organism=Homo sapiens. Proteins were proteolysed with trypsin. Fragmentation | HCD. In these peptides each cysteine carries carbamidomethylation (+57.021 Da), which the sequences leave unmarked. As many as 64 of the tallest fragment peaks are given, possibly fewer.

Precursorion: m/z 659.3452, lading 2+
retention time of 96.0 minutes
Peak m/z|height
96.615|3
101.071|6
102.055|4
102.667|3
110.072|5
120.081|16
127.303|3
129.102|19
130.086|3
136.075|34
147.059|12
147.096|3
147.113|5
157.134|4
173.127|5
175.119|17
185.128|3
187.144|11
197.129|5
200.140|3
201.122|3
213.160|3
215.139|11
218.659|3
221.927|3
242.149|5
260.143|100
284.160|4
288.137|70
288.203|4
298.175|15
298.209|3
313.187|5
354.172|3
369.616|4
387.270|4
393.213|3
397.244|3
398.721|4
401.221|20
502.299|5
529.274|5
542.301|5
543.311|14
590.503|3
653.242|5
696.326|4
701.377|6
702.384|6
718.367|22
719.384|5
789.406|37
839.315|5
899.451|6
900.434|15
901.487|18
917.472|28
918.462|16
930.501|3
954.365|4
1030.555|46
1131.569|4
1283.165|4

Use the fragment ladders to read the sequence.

Precursor m/z 659.3452 at 2+ works out to 1316.676 Da neutral mass.

y series from the C-terminal end, starting value H2O + H+ (19.018):
y1 175.119: +156.101 = R
y2 288.203: +113.084 = L/I
y3 387.270: +99.067 = V
y4 502.299: +115.029 = D
y6 718.367: +216.068 = a gap that fits D + T, or E + S (order open)
y7 789.406: +71.039 = A
y8 917.472: +128.066 = Q
y9 1030.555: +113.083 = L/I
MH+ - last y ion: 287.13 = a gap that fits M + R, or T + W (order open)

b ions, from the N-terminus, starting at a proton (1.007):
b2 288.137: +287.130 = a gap that fits M + R, or T + W (order open)
b3 401.221: +113.084 = L/I
b4 529.274: +128.053 = Q
b6 701.377: +172.103 = a gap that fits A + T (order open)

Across the two ladders, b 701.377 to the complement of y 718.367: 101.05 = T
Across the two ladders, b 701.377 to the complement of y 502.299: 115.01 = D

Sequence with mass gaps: <287.130>LQATDDVLR. Any L could be I.

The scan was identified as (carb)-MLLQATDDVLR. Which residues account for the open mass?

287.130: (carb)-ML, 287.130 by calculation
The whole peptide comes to 1316.676 Da, against 1316.676 measured.

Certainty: very strong, 99%
Marked peaks: 101.07 [imm. Q] | 147.06 [a1] | 175.12 [y1] | 213.16 [int(VL)] | 242.15 [int(LQ)] | 260.14 [a2] | 288.14 [b2] | 288.20 [y2] | 313.19 [int(LQA)] | 387.27 [y3] | 401.22 [b3] | 502.30 [y4] | 529.27 [b4] | 701.38 [b6] | 718.37 [y6] | 789.41 [y7] | 899.45 [y8-H2O] | 900.43 [y8-NH3] | 917.47 [y8] | 1030.56 [y9]